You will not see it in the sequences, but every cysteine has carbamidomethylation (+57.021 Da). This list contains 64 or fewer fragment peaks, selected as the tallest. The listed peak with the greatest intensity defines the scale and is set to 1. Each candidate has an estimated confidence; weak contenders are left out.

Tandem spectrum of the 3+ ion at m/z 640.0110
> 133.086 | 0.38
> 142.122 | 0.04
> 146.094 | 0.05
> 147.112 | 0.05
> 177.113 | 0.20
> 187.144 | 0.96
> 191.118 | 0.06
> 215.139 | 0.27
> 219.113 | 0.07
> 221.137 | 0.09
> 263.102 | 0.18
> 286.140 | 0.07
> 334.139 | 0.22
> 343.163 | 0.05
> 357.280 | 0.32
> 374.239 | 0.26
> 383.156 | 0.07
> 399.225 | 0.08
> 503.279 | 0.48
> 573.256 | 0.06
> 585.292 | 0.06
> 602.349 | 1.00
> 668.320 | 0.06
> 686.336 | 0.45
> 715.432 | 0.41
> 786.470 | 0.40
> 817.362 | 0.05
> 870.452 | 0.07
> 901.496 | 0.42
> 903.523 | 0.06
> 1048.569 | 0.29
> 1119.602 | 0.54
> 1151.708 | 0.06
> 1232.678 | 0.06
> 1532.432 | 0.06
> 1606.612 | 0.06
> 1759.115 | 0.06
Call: TIADN(deam)GLLAFDALVENLK - probable, 90%
Mods: deamidation on N5
Precursor error: +0.9 ppm
Cleavages seen: 12 of 17
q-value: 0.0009
Observed mass: 1917.011 Da
Labelled peaks: [(147.112, "y1+"), (374.239, "y3+"), (503.279, "y4+"), (602.349, "y5+"), (715.432, "y6+"), (786.470, "y7+"), (901.496, "y8+"), (1048.569, "y9+"), (1119.602, "y10+"), (1232.678, "y11+"), (215.139, "b2+"), (573.256, "b6+"), (686.336, "b7+"), (870.452, "b9+"), (668.320, "b7-H2O+"), (187.144, "a2+"), (191.118, "int AF-CO"), (219.113, "int AF"), (263.102, "int FD"), (286.140, "int N(deam)GL"), (334.139, "int AFD"), (343.163, "int VEN"), (399.225, "int N(deam)GLL")]

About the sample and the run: Digestion protease: trypsin.